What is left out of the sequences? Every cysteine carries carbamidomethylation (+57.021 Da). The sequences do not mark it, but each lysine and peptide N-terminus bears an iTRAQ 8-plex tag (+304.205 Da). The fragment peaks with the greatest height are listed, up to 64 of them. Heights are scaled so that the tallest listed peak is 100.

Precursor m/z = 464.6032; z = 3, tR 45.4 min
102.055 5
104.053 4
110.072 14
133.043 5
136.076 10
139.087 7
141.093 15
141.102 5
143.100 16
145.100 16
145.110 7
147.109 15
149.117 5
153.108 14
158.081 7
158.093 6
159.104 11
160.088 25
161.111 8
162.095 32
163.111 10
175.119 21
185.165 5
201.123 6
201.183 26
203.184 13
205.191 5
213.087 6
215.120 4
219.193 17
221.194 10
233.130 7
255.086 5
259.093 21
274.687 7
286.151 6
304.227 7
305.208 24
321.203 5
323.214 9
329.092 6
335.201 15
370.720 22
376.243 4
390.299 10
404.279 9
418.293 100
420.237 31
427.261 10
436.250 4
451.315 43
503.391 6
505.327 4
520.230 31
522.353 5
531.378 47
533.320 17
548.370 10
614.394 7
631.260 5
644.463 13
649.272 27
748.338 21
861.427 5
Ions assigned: [(102.06, "immonium E"), (133.04, "immonium C(cam)"), (158.09, "y1-NH3"), (175.12, "y1"), (286.15, "y2-NH3"), (390.30, "a1"), (418.29, "b1"), (503.39, "a2"), (520.23, "y4"), (531.38, "b2"), (631.26, "y5-H2O"), (644.46, "b3"), (649.27, "y5"), (748.34, "y6"), (861.43, "y7")]
First choice: LIIVEGCQR
P(correct): 99%
Formula: C53[13C]7H106N17[15N]O17S; Calculated mass: 1390.7909 Da; Matched intensity: 34%; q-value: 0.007; Precursor neutral mass: 1390.788 Da; Stretches of unproven order: G6-Q8

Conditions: The sample is from Homo sapiens. Conditions of this sample: material: uterosacral ligament connective tissue. The digesting enzyme was trypsin. The instrument used was Q Exactive.